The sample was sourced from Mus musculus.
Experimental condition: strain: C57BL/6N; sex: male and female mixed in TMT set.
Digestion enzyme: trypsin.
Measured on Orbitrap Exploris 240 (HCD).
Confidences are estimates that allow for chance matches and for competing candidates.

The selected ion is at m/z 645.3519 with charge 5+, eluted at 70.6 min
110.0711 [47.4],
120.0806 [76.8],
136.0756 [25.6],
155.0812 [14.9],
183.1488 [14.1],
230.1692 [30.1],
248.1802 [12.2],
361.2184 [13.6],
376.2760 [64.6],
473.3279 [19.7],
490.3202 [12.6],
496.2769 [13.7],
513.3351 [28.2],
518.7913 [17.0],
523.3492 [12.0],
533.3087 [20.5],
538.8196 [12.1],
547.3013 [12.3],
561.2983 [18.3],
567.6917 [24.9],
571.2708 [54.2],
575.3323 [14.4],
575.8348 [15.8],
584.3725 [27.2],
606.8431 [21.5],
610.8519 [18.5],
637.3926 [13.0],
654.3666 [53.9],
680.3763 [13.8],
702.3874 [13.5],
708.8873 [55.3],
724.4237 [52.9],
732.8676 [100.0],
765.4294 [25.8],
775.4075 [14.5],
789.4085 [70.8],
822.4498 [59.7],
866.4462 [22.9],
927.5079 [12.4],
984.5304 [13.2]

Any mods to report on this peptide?
Yes, modified as follows: a TMT 6/10/11-plex tag on the N-terminus and a TMT 6/10/11-plex tag on K28.

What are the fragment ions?
- imm H, 110.0711
- internal PG, 155.0812
- tag ion, 230.1692
- y4^2+, 361.2184
- y1, 376.2760
- y2, 513.3351
- y7^2+, 518.7913
- b10^2+, 561.2983
- y8^2+, 575.3323
- y8^2+ isotope, 575.8348
- y3, 584.3725
- y9^2+, 610.8519
- y10^2+, 654.3666
- b13^2+, 732.8676
- b14^2+, 789.4085
- b16^2+, 866.4462
- b8, 927.5079
- b9, 984.5304

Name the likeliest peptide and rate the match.
[TMT6plex]-ADALANAAGHLDDLPGALSALSDLHAHK[TMT6plex] 0.99